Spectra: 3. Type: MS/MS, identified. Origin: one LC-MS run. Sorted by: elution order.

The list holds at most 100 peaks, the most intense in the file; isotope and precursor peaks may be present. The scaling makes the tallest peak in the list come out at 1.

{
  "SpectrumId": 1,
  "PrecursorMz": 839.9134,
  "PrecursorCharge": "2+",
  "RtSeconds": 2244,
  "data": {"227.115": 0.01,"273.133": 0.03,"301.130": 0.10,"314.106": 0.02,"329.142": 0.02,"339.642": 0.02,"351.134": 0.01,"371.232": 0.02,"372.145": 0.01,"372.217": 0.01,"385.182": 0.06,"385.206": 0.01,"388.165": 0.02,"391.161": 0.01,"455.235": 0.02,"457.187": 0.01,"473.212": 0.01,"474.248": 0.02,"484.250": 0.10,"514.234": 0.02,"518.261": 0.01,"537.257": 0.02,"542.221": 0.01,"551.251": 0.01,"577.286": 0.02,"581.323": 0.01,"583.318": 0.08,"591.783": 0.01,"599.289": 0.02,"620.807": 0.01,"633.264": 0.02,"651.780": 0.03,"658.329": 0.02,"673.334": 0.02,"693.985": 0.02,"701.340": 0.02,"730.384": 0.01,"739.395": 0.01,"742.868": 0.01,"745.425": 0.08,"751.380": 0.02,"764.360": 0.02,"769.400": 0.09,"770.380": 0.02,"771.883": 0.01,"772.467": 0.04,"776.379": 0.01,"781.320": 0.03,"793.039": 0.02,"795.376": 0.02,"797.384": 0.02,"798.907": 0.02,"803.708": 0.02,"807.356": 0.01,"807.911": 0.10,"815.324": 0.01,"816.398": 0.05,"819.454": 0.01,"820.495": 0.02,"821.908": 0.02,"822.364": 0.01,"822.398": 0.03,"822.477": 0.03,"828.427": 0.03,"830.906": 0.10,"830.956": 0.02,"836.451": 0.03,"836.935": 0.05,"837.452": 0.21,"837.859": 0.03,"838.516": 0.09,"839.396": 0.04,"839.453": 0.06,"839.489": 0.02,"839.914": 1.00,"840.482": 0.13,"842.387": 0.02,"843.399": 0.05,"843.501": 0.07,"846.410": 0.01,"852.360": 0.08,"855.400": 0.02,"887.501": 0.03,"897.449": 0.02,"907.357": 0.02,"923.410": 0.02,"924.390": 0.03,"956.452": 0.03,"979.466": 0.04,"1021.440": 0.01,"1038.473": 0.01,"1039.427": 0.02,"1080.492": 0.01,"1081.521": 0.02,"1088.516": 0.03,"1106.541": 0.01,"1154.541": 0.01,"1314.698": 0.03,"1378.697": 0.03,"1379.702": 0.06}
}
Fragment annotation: 273.13 a2+ | 301.13 b2+ | 388.17 b3+ | 457.19 b4-H2O+ | 551.25 b10-H2O++ | 772.47 y7+ | 807.91 parent-CH4SO++ | 830.91 parent-H2O++ | 839.91 parent++ | 887.50 y8+ | 907.36 b8+ | 956.45 b9-CH4SO+ | 1314.70 y13-CH4SO+ | 1378.70 y13+
Interpretation: HYSSM[Oxidation]GLDLVNGTIR (90%)
Chemical formula: C71H115N21O24S
Calculated monoisotopic mass: 1677.8145 Da

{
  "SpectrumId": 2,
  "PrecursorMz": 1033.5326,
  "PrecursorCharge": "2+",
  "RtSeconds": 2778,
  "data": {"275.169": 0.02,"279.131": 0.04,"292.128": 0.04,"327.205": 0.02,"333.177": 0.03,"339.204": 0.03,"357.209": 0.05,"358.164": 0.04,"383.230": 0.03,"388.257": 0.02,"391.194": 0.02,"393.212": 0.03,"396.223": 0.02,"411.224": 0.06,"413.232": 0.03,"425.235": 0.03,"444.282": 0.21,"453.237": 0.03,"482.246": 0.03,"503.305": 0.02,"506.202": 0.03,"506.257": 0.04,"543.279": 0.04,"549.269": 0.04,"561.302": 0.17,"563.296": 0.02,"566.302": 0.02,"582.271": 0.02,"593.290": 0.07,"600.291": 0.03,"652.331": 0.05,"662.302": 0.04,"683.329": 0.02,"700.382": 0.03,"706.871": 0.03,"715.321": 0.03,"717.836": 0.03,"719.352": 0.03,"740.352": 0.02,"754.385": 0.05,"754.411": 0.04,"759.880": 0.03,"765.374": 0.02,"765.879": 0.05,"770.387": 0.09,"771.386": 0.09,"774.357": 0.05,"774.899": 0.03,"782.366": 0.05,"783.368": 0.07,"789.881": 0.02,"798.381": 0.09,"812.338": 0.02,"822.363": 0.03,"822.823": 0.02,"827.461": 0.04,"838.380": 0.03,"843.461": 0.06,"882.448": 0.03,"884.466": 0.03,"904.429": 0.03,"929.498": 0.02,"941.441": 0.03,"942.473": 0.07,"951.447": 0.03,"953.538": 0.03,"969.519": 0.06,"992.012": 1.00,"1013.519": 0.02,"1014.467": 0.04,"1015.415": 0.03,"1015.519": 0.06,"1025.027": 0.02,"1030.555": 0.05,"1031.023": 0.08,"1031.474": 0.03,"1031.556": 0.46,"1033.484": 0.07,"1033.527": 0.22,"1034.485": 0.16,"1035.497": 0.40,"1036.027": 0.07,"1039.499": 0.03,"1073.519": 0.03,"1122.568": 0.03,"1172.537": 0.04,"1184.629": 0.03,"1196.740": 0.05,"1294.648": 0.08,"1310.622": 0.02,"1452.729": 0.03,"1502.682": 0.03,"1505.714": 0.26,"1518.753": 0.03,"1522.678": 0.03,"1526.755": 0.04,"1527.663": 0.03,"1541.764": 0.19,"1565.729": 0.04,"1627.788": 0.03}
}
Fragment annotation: 327.21 b4+ | 506.26 y4+ | 593.29 y5+ | 754.41 b9-H2O+ | 770.39 y15++ | 843.46 b10+ | 1025.03 parent-NH3++ | 1122.57 y10+ | 1294.65 y12+ | 1452.73 y14+
Interpretation: IAAALSSSAATTSDIISTTER (90%)
Chemical formula: C85H148N24O35
Calculated monoisotopic mass: 2065.0539 Da

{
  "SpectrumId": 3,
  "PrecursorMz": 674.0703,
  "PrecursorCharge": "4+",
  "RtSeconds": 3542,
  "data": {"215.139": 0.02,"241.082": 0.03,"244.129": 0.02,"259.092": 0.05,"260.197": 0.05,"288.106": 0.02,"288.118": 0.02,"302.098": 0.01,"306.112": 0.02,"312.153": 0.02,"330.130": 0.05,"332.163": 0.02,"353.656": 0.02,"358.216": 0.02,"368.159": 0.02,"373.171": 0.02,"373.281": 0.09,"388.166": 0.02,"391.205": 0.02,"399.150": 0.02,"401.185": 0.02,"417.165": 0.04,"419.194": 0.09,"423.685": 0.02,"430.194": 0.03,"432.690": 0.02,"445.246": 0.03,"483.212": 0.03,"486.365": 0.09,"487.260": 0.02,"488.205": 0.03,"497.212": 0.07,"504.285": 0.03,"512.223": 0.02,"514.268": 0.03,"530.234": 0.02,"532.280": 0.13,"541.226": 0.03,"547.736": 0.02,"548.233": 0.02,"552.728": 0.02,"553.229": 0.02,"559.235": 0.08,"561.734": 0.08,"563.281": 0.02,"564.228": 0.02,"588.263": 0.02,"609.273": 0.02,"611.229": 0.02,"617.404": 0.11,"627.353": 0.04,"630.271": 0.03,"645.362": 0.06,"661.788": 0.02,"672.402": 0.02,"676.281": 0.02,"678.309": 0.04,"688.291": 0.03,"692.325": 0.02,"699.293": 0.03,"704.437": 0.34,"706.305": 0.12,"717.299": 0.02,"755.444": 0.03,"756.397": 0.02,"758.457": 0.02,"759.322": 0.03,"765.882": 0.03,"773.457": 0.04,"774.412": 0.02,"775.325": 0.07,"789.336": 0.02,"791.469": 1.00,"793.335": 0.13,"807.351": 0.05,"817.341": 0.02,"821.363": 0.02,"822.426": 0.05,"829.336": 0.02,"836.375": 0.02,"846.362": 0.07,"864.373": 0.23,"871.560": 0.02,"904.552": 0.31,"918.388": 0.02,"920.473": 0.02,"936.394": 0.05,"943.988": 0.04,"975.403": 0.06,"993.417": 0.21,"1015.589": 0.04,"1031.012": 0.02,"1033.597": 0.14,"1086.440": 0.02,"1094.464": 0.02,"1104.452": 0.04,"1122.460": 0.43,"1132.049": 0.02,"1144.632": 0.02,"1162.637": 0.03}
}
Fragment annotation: 330.13 b3+ | 765.88 y11++ | 822.43 y12++ | 943.99 y15++ | 1031.01 y17++ | 1132.05 y19++
Interpretation: DVDTSDSSSGVIWRPNFEEFIHR (90%)
Chemical formula: C118H173N33O40
Calculated monoisotopic mass: 2692.2518 Da

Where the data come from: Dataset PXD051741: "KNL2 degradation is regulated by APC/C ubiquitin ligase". The sample was sourced from Arabidopsis thaliana. Sample conditions: extract: IgG bead affinity purification, in-gel tryptic digest. Proteolysis was carried out with trypsin. Instrument = maXis.